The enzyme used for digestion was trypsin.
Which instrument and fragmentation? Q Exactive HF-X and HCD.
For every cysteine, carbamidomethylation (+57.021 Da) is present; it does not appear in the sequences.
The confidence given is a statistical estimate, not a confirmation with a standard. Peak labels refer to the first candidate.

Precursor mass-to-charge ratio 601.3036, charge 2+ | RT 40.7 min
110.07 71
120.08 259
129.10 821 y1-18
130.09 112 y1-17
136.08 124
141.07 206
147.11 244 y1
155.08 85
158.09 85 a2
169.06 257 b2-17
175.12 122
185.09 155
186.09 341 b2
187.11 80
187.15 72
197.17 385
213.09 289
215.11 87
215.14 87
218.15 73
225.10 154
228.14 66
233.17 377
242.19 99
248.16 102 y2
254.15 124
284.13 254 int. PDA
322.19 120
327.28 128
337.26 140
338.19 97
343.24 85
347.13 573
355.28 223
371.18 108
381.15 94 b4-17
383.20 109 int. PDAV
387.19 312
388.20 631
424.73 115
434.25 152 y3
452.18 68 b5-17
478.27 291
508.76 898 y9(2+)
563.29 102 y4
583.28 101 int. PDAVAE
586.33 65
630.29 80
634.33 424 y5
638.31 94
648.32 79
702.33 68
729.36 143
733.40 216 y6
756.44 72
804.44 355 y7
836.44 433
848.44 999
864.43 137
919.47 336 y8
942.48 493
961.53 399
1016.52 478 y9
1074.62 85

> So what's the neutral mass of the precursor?
By the relation M = (m/z − 1.00728) × 2, M is 1200.593 Da.

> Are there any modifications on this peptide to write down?
Modifications to report: none.

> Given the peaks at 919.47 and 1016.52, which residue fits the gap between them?
Delta = 97.05; match: proline (P) (residue mass 97.05).

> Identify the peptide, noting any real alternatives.
ANPDAVAEWTK (99%)
Apparently also in the isolation window: KIIPLCPYAK/2 at m/z 601.86, with y2 218.15, b2 242.19, b3 355.28, y4 478.27, y5 638.31, y7 848.44, y8 961.53, y9 1074.62